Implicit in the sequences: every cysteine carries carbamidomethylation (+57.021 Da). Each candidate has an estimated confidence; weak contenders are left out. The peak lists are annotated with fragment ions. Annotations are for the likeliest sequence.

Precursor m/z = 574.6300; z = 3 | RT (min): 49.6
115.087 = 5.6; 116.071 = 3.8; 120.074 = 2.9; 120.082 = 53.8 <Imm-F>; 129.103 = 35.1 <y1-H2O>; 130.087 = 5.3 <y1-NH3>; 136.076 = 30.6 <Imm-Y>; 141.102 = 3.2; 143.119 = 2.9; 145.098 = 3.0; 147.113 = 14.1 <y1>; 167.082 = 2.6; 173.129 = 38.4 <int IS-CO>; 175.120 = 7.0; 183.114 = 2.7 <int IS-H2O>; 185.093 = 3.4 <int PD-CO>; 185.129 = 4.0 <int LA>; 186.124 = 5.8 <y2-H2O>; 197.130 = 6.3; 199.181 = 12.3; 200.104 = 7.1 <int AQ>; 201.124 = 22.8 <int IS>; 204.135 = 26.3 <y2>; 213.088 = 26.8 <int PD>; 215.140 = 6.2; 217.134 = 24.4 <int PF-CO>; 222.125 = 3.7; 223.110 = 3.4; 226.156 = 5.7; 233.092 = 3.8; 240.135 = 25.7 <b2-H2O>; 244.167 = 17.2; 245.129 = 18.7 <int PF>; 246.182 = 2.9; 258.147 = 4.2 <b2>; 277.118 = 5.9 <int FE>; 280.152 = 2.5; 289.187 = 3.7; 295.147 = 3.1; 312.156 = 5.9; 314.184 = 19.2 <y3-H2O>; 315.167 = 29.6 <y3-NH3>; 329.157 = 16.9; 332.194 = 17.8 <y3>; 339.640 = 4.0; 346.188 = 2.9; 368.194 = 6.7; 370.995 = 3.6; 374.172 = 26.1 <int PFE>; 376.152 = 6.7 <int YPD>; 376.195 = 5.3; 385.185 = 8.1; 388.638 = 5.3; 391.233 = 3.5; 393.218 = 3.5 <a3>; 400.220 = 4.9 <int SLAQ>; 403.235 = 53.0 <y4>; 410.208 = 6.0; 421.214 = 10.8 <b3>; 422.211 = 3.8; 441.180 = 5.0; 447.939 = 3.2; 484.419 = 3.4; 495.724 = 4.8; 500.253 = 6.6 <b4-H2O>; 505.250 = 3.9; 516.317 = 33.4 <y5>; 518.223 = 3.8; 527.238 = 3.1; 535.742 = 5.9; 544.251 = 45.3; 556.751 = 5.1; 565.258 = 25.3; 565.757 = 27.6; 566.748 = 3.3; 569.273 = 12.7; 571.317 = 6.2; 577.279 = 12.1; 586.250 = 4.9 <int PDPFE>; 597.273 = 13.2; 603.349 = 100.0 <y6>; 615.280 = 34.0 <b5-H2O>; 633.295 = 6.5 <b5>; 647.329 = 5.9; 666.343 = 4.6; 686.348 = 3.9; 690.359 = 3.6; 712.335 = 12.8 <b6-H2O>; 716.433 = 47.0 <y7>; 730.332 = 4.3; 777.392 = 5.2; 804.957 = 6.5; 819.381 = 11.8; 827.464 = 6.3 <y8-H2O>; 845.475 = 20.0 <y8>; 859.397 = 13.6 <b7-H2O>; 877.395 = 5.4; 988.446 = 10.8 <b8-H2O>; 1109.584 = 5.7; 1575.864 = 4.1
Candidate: EKYPDPFEISLAQGK (99%)
Modifications: none
Chemical formula: C79H120N18O25
Calculated mass: 1720.8672 Da
Bond coverage: 11 of 14
From protein: Pro-interleukin-16 (IL16, Q14005)
Species: Homo sapiens
Neutral mass: 1720.868 Da

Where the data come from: Sample source (organism): Homo sapiens. The data were collected using HCD fragmentation.